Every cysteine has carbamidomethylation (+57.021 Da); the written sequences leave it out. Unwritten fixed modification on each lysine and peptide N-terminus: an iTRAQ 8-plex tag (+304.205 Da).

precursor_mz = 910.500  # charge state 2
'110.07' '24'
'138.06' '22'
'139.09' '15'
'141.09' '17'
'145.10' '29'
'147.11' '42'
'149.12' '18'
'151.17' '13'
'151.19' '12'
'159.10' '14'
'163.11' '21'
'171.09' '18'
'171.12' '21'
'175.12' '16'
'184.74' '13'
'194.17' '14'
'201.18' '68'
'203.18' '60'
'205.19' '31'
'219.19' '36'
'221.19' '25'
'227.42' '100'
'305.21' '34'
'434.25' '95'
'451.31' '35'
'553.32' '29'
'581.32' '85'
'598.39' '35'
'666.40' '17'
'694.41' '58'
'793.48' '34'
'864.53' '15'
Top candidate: EFLVAGGEDFK, probability 0.99
Explained intensity: 38%
Bond coverage: 7 of 10
Observed mass: 1818.985 Da
Order taken from the database: G6-D9
Assignments:
b1: 434.25
y1: 451.31
a2: 553.32
b2: 581.32
y2: 598.39
a3: 666.40
b3: 694.41
b4: 793.48
b5: 864.53

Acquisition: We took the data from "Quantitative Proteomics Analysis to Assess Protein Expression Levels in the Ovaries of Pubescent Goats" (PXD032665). Source organism: Capra hircus. The sample: strain: Anhui white goat; material: ovary; itraq mix: prepubertal and pubertal ovaries. Digest: trypsin. Acquisition instrument: Q Exactive HF.